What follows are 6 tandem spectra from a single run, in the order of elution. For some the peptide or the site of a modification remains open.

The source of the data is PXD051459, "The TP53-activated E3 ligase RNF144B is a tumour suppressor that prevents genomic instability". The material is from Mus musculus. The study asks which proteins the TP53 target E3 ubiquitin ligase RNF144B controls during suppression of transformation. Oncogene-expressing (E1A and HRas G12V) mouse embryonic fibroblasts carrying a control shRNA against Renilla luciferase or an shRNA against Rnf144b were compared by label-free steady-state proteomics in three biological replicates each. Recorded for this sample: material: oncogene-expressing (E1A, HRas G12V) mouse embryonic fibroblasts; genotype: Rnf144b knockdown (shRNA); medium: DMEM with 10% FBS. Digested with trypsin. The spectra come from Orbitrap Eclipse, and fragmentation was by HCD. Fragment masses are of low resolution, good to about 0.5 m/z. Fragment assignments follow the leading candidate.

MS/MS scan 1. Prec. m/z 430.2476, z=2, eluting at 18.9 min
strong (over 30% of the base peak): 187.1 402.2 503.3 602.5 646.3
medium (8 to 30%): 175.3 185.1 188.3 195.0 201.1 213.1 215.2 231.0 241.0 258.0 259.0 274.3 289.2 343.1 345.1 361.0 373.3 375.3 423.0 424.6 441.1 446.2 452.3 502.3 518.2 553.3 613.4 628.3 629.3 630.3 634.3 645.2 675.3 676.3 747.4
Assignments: no ion series assigned
Best match: unassigned

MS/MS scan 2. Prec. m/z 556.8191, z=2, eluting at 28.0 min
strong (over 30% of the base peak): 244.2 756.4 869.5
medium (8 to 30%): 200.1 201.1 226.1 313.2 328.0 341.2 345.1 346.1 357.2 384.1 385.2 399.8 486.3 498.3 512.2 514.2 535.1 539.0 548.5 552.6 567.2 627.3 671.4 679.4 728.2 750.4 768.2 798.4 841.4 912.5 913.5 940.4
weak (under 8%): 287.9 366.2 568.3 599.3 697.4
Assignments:
| m/z | ion |
|---|---|
| 244.2 | y2 +PK |
| 357.2 | y3 +L |
| 486.3 | y4 +E |
| 498.3 | b4 |
| 627.3 | b5 +E |
| 756.4 | b6 +E |
| 869.5 | b7 +L |
| 226.1 | y2-H2O |
| 341.2 | a3 |
| 599.3 | a5 |
Best match: RLVEEELPK (confidence 0.80)

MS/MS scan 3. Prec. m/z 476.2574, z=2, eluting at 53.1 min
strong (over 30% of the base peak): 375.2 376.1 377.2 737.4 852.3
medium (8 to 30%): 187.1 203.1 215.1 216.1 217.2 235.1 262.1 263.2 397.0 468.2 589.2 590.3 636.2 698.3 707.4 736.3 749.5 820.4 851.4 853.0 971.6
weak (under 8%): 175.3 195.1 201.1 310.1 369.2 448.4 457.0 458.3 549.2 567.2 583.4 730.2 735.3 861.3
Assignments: no ion series assigned
Best match: no reliable match

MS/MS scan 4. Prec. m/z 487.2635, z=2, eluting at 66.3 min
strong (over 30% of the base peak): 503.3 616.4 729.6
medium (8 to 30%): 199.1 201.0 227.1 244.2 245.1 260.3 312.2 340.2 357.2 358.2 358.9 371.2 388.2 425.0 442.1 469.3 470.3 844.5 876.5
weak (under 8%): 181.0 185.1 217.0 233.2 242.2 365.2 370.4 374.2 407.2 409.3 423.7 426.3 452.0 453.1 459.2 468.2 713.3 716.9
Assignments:
| m/z | ion |
|---|---|
| 260.3 | y2 +LK |
| 388.2 | y3 +Q |
| 503.3 | y4 +D |
| 616.4 | y5 +L |
| 729.6 | y6 +L |
| 365.2 | y6++ |
| 844.5 | y7 +D |
| 245.1 | b2 +ED |
| 358.2 | b3 +L |
| 242.2 | y2-H2O |
| 371.2 | y3-NH3 |
| 227.1 | b2-H2O |
| 340.2 | b3-H2O |
| 453.1 | b4-H2O |
| 217.0 | a2 |
Best match: EDLLDQLK (confidence 0.95)
Bond coverage: 6 of 7 | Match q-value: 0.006 | Organism: Mus musculus

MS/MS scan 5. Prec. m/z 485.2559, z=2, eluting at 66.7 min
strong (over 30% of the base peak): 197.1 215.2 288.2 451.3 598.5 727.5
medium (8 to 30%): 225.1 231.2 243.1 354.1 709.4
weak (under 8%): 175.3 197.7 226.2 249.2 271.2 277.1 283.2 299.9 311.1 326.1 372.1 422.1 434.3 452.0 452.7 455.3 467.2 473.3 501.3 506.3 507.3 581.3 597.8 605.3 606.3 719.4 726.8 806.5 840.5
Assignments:
| m/z | ion |
|---|---|
| 175.3 | y1 +R |
| 288.2 | y2 +L |
| 451.3 | y3 +Y |
| 598.5 | y4 +F |
| 299.9 | y4++ |
| 727.5 | y5 +E |
| 840.5 | y6 +L |
| 243.1 | b2 +EL |
| 372.1 | b3 +E |
| 271.2 | y2-NH3 |
| 434.3 | y3-NH3 |
| 709.4 | y5-H2O |
| 225.1 | b2-H2O |
| 354.1 | b3-H2O |
| 501.3 | b4-H2O |
| 215.2 | a2 |
Best match: ELEFYLR (confidence 0.98)
Bond coverage: 6 of 6 | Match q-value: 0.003 | Organism: Mus musculus

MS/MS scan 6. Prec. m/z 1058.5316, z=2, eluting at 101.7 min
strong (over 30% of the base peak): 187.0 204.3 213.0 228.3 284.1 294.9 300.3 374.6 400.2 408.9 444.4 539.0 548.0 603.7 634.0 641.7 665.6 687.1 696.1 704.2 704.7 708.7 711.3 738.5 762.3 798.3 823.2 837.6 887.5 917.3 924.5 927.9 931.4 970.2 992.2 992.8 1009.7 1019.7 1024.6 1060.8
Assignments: no ion series assigned
Best match: none found